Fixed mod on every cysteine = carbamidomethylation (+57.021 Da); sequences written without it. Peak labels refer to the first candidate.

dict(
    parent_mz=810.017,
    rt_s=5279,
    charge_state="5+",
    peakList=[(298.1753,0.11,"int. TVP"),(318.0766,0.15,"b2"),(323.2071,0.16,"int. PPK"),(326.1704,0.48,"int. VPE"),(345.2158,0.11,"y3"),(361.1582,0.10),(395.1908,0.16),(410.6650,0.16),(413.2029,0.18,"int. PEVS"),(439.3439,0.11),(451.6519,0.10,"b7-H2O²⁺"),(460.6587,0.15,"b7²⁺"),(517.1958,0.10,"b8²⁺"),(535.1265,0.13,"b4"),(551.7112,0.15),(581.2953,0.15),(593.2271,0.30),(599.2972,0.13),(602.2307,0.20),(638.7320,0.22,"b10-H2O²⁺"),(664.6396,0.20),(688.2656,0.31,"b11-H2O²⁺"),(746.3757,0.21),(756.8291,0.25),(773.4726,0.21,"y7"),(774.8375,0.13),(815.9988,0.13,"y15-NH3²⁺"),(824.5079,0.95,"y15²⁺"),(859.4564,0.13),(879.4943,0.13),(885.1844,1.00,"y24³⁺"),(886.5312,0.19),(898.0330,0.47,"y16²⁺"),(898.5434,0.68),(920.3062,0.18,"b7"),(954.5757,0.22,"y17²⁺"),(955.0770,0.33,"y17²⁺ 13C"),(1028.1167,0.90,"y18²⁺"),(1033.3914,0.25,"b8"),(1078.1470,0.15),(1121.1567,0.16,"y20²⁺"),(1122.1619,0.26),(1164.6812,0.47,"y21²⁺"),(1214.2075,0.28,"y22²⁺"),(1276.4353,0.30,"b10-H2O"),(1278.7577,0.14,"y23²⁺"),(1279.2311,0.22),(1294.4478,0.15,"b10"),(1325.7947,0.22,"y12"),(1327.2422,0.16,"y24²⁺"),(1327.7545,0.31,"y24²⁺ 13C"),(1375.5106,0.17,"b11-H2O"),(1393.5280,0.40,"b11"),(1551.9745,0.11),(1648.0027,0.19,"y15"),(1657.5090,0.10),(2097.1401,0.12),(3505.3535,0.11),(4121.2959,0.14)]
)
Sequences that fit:
1. (+42.01)-DCGCKPCICTVPEVSSVFIFPPKPKDVLTITLTPK (leaning)
Neutral mass: 4045.049 Da

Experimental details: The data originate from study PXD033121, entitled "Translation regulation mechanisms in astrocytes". Material from Mus musculus was analysed. Proteolysis was carried out with trypsin. Instrument and fragmentation method: Q Exactive HF, HCD.